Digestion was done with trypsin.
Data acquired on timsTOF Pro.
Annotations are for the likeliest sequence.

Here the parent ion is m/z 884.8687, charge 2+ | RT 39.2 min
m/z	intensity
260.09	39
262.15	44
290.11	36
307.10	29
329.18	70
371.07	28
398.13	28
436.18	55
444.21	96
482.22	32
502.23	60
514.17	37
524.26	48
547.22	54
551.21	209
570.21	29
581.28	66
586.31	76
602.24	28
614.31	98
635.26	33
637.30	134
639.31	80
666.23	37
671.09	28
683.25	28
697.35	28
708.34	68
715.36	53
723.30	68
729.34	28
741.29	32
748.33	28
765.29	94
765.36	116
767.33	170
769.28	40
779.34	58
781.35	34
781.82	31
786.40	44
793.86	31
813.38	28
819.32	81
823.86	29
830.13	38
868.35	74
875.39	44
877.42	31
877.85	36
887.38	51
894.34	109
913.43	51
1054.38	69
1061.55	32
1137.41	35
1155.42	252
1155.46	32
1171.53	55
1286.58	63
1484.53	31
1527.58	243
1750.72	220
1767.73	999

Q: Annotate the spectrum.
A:
y9	1155.42
y13	1527.58
y4	551.21
y7	894.34
b6	614.31
b4	444.21
y14-H2O++	819.32
a6	586.31
b3	329.18
y8	1054.38
y3	436.18
b7	715.36
b8	875.39
internal-SDG	260.09
y2-NH3	290.11
y9-H2O	1137.41
b7-H2O	697.35

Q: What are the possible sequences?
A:
* LQSDGLTC[Carbamidomethyl]DDIDEC[Carbamidomethyl]K: 99%

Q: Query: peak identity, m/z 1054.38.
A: m/z 1054.38, ion y8, the last 8 residues (CDDIDECK), charge 1+.

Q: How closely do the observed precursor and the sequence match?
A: -3.6 ppm, based on a calculated m/z of 884.8718.

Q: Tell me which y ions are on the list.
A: y3, y4, y7, y8, y9 and y13.

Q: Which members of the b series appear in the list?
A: b3, b4, b6, b7 and b8.